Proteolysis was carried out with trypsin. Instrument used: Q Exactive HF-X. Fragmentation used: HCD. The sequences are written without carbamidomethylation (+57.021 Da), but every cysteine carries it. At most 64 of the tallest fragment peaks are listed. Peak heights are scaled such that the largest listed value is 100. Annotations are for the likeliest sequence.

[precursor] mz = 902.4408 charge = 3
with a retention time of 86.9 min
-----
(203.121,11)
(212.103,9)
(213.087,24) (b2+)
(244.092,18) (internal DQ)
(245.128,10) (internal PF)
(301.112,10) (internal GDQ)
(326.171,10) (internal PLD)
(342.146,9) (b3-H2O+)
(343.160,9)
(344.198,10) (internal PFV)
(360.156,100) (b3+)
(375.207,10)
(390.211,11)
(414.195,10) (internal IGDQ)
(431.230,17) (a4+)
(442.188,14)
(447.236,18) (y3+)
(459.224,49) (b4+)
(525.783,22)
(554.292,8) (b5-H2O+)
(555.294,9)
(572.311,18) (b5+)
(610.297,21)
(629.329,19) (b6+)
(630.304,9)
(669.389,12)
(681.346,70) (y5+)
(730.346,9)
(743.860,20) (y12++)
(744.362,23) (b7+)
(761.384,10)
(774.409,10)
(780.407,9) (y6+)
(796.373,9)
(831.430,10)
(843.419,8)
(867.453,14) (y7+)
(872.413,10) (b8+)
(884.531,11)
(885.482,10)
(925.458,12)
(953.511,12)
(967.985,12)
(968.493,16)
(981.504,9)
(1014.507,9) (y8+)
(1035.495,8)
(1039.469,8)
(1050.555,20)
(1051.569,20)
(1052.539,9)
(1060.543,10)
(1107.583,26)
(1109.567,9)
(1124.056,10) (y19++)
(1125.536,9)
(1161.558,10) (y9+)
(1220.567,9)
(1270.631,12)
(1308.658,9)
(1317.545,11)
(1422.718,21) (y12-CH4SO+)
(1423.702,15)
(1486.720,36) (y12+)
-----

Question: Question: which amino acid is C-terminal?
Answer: Lysine, K.

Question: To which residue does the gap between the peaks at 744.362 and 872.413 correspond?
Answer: They sit 128.051 apart, and that matches glutamine (Q) (residue mass 128.059).

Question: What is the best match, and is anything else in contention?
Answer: DPFVIGDQLSFPLDM[Oxidation]FSVPHHYK
Confidence: secure, 99%
Next best: none close

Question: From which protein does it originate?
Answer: Hypoxanthine phosphoribosyltransferase (Esi_0002_0301, D7FQD8), residues 25 to 47.